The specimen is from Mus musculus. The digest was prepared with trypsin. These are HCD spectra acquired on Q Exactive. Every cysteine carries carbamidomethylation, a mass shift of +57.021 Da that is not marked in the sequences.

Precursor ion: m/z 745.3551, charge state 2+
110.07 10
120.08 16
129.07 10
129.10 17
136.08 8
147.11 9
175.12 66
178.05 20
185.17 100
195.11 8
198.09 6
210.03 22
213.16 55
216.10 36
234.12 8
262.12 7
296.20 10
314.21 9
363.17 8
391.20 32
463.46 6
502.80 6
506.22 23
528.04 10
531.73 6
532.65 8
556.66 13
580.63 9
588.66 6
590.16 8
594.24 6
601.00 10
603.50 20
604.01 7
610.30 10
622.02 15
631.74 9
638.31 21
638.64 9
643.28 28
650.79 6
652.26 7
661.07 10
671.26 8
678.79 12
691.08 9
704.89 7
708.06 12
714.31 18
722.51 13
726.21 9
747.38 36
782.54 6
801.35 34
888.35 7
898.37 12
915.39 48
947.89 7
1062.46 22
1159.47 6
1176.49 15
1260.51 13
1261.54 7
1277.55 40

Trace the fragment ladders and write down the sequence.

The precursor's neutral mass is 1488.696 Da, given m/z 745.3551 and charge 2+.

Take water plus a proton (19.018) as the start and read the y series from the C-terminus:
y1 175.12: +156.10 = R
y3 391.20: +216.08 = a gap consistent with D + T, or E + S
y4 506.22: +115.02 = D
y5 643.28: +137.06 = H
y6 714.31: +71.03 = A
y7 801.35: +87.04 = S
y8 915.39: +114.04 = N
y9 1062.46: +147.07 = F
y10 1176.49: +114.03 = N
y11 1277.55: +101.06 = T
Remaining mass between the last y ion and MH+: 212.15 = a gap consistent with L/I + V

b series from the N-terminal end, starting value H+ (1.007):
b2 213.16: +212.15 = a gap consistent with L/I + V
b3 314.21: +101.05 = T

These steps get as far as [212.15 Da]TNFNSAHD[216.08 Da]R, leaving the gaps open.

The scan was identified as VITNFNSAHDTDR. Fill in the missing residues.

212.15 = VI (calculated 212.152)
216.08 = TD (calculated 216.075)
The peptide's calculated mass is 1488.696 Da.

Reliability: secure, 99%
Explained peaks: 175.12 y1, 391.20 y3, 506.22 y4, 643.28 y5, 714.31 y6, 801.35 y7, 915.39 y8, 1062.46 y9, 531.73 y9^2, 1176.49 y10, 1277.55 y11, 213.16 b2, 314.21 b3, 898.37 y8-NH3, 1159.47 y10-NH3, 1260.51 y11-NH3, 296.20 b3-H2O, 185.17 a2, 198.09 int(TN-H2O), 216.10 int(TN), 234.12 int(NF-CO), 262.12 int(NF), 363.17 int(TNF), 110.07 immonium H, 120.08 immonium F